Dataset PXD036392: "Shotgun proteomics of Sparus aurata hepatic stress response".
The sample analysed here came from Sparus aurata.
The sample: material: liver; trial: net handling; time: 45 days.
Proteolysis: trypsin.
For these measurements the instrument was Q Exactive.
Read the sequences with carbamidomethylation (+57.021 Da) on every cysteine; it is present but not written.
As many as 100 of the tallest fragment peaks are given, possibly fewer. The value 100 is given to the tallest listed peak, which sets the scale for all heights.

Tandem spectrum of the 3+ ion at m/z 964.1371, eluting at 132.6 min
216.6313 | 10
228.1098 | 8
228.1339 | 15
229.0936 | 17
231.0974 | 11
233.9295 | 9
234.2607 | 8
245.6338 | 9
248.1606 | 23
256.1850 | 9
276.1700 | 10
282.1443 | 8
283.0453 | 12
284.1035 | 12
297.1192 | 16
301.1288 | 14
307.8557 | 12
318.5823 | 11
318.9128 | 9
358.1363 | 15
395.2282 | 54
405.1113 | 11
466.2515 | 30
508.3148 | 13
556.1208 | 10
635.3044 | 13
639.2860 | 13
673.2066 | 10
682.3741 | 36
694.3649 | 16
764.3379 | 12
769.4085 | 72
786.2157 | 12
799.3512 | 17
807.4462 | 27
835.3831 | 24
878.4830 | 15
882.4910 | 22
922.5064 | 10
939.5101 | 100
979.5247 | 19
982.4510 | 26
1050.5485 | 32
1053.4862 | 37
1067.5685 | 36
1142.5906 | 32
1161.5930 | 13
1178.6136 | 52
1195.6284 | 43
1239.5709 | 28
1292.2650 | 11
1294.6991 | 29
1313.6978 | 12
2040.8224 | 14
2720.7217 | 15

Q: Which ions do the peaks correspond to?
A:
y2	248.16
y3	395.23
y4	508.31
y6	682.37
y7	769.41
y8	882.49
y9	939.51
y10	1067.57
y11	1195.63
y12	1294.70
b2	276.17
b5	635.30
b6	764.34
b7	835.38
b8	982.45
b9	1053.49
b10	1239.57
y10-NH3	1050.55
y11-NH3	1178.61
internal-VQ	228.13
internal-NN	229.09
internal-TE	231.10
internal-WN	301.13
internal-NNE	358.14

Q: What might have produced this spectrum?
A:
  FKTEEEAFAWNNEVQQGLSSSIFTK (prob. 0.99)